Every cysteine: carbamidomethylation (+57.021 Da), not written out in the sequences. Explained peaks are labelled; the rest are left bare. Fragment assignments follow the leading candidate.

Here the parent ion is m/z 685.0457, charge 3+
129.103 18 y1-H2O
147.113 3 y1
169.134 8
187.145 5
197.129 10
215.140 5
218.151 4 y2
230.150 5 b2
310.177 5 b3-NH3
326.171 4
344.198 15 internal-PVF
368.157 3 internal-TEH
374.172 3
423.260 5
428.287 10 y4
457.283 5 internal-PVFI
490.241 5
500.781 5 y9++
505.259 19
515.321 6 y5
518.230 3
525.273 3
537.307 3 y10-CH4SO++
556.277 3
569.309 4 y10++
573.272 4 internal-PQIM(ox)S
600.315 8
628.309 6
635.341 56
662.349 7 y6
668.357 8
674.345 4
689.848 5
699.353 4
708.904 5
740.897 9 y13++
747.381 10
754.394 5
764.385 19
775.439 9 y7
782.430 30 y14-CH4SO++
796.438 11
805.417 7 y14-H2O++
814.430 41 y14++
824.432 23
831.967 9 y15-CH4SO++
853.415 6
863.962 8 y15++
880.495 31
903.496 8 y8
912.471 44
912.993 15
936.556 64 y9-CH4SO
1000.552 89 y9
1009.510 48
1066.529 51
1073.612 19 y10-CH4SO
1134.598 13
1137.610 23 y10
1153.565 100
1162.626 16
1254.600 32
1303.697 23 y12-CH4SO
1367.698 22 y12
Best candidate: TKPVFITEHPQIM(ox)SPLAK
Confidence: 99%
Mods: oxidation on M13 | Calculated mass: 2052.1078 Da | Error: +3.6 ppm | Intensity explained: 44% | Backbone bonds with an ion: 14 of 17 | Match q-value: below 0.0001 | Organism: Toxoplasma gondii | Measured neutral mass: 2052.115 Da

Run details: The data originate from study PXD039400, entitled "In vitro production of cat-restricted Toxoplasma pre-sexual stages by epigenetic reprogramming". The study covers Homo sapiens and Toxoplasma gondii RH. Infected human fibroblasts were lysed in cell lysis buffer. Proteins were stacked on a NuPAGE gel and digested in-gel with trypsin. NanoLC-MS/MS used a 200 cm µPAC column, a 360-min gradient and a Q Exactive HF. Sample conditions: strain: RH AP2XII-1 mAID / AP2XI-2 mAID; material: infected human foreskin fibroblast cells; genotype: AP2XII-1 and AP2XI-2 conditional double knockdown (auxin-inducible degron); treatment: indole-3-acetic acid (AP2 depletion); time: 48 h; medium: DMEM with 10% fetal bovine serum. For digestion, trypsin was used. Data were collected on Q Exactive HF.